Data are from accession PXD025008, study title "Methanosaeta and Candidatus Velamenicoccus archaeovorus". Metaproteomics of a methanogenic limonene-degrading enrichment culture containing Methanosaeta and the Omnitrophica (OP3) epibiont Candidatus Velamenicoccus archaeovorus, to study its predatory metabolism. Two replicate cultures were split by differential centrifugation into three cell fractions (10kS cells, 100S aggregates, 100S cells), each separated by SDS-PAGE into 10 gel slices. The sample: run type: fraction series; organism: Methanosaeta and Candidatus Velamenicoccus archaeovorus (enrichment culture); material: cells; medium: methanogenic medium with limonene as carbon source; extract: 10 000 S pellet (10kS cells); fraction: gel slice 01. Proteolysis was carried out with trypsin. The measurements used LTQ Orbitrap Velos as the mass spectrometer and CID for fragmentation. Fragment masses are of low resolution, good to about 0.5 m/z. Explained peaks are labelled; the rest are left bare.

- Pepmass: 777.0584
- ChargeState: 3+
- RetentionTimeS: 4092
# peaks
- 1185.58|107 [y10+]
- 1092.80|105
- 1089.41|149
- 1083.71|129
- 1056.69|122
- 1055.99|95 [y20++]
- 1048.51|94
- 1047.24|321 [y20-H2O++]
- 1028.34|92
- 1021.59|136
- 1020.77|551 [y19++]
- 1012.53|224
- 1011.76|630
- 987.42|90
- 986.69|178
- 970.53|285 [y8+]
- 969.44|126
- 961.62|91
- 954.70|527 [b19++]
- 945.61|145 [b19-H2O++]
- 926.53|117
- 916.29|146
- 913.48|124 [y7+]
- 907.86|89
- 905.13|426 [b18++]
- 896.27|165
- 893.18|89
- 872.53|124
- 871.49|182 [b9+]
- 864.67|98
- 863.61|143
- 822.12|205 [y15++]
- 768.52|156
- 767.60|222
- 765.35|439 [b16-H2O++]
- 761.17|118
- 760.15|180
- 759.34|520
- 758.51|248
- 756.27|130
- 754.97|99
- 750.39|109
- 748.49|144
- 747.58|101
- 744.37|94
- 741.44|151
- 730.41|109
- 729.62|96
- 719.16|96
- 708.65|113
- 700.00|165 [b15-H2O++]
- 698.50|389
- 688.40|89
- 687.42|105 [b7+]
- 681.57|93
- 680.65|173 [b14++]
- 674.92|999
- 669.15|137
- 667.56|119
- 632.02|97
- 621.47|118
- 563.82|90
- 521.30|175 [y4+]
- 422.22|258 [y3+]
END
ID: AFAPQATAITTANTGMNFVFQK
ID confidence: 99%
Close rivals: none in contention
Mods: none
Monoisotopic mass: 2328.1573 Da
Error: -1.7 ppm
Matched intensity: 35%
Cleavages seen: 9 of 21
Precursor neutral mass: 2328.153 Da
Order not shown by the fragments: A1-F2, P4-T7, A8-I9, T10-A12, N13-T14, M16-F18, F20-K22